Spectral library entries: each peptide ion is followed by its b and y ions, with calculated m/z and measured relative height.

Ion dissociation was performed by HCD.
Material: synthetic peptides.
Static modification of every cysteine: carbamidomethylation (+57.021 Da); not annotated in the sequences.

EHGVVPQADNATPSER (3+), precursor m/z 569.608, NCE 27
175.119	30 (y1)
244.627	170 (y4^2)
267.109	100 (b2)
295.151	80 (y5^2)
310.164	50 (b6^2)
324.130	40 (b3)
374.193	160 (b7^2)
387.691	10 (y7^2)
391.194	40 (y3)
409.711	120 (b8^2)
423.199	150 (b4)
467.225	50 (b9^2)
488.246	999 (y4)
522.267	869 (b5)
524.246	100 (b10^2)
559.765	330 (b11^2)
589.294	579 (y5)
593.278	190 (y11^2)
610.289	60 (b12^2)
619.320	80 (b6)
660.331	270 (y6)
747.378	180 (b7)
774.374	240 (y7)
818.416	80 (b8)
889.401	210 (y8)
933.442	60 (b9)
960.438	160 (y9)
1047.485	20 (b10)
1118.522	30 (b11)
1219.570	20 (b12)

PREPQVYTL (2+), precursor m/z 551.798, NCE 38
132.102	347 (y1)
233.150	452 (y2)
240.632	32 (b4^2)
254.161	137 (b2)
304.661	494 (b5^2)
354.195	53 (b6^2)
383.204	179 (b3)
396.213	21 (y3)
480.257	63 (b4)
486.251	63 (b8^2)
608.315	999 (b5)
707.383	810 (b6)
870.447	305 (b7)
971.495	32 (b8)

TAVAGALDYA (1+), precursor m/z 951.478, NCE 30
173.092	400 (b2)
253.118	250 (y2)
272.160	829 (b3)
343.198	350 (b4)
368.145	90 (y3)
400.219	460 (b5)
471.256	999 (b6)
481.229	80 (y4)
584.340	250 (b7)
680.325	70 (y7)
699.367	390 (b8)
862.430	60 (b9)

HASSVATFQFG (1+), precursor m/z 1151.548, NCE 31
209.103	939 (b2)
296.135	290 (b3)
351.166	90 (y3)
383.167	360 (b4)
482.236	709 (b5)
553.273	999 (b6)
654.321	480 (b7)
801.389	500 (b8)
929.448	549 (b9)
1076.516	240 (b10)